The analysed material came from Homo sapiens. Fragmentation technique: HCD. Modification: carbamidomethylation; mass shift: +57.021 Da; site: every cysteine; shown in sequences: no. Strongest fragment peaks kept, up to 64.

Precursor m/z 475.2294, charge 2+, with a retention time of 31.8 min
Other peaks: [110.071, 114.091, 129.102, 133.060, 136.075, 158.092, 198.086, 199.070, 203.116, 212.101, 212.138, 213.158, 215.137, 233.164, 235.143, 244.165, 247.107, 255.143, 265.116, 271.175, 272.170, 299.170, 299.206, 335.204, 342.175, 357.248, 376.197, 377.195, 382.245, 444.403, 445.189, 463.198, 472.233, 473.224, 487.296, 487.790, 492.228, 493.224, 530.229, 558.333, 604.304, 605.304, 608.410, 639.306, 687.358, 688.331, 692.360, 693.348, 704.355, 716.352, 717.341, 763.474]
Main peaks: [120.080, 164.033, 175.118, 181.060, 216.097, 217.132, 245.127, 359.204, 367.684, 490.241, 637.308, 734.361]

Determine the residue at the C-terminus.
That is arginine (R).

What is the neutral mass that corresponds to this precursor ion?
948.444 Da, the result of (m/z minus 1.00728) times 2.

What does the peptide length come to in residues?
The peptide is 8 residues long.

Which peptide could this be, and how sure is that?
SQPFMSPR 99%

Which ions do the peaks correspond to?
m/z 175.12: y1
m/z 272.17: y2
m/z 359.20: y3
m/z 490.24: y4
m/z 637.31: y5
m/z 734.36: y6
m/z 367.68: y6 2+
m/z 216.10: b2
m/z 158.09: y1-NH3
m/z 255.14: y2-NH3
m/z 342.18: y3-NH3
m/z 472.23: y4-H2O
m/z 716.35: y6-H2O
m/z 717.34: y6-NH3
m/z 198.09: b2-H2O
m/z 199.07: b2-NH3
m/z 217.13: PF-CO internal
m/z 245.13: PF internal
m/z 463.20: PFMS internal
m/z 120.08: immonium F

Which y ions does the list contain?
y1, y2, y3, y4, y5 and y6.

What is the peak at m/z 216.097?
What appears at m/z 216.097 is b2, namely the first 2 residues (SQ), charge 1+.

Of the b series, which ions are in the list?
b2.

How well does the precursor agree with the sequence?
Against the calculated m/z of 475.2316, the error is -4.7 ppm.